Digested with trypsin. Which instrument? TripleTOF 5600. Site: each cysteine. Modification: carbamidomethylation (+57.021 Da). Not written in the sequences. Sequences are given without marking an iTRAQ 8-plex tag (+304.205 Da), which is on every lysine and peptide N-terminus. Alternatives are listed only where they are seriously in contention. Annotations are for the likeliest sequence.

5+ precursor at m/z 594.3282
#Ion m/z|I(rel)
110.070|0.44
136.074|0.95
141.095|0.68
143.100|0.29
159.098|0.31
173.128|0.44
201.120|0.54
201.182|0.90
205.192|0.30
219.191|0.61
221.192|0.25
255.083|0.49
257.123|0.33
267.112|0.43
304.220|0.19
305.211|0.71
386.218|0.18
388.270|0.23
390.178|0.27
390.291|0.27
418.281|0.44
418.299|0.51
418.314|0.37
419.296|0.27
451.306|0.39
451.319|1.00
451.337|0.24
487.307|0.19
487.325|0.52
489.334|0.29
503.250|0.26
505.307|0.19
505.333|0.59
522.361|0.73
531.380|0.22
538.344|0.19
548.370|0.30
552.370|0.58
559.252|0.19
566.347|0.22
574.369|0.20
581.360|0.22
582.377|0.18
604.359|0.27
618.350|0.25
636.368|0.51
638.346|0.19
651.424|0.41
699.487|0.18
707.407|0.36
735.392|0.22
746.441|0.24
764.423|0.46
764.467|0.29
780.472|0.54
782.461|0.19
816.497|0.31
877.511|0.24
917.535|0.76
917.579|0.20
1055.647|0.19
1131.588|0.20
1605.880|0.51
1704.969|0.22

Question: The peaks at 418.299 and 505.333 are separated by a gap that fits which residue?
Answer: The gap comes to 87.034. The residue that fits is serine (S), residue mass 87.032.

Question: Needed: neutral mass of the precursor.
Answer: It is 2966.605 Da, since (m/z − 1.00728) × 5 gives that value.

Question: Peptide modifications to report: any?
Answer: No, there is none to report.

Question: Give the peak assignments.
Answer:
| m/z | ion |
|---|---|
| 451.319 | y1 |
| 552.370 | y2 |
| 651.424 | y3 |
| 780.472 | y4 |
| 917.535 | y5 |
| 1605.880 | y12 |
| 1704.969 | y13 |
| 735.392 | y18+++ |
| 418.299 | b1 |
| 505.333 | b2 |
| 636.368 | b3 |
| 707.407 | b4 |
| 764.423 | b5 |
| 877.511 | b6 |
| 487.325 | b2-H2O |
| 618.350 | b3-H2O |
| 257.123 | int. ANA |
| 110.070 | Imm-H |
| 136.074 | Imm-Y |
| 305.211 | tag ion |

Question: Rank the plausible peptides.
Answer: ISMAGLNTGNVGYVANAIHEVTK - 0.99

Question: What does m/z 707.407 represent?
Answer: It is b4 at m/z 707.407: the first 4 residues (ISMA), charge 1+.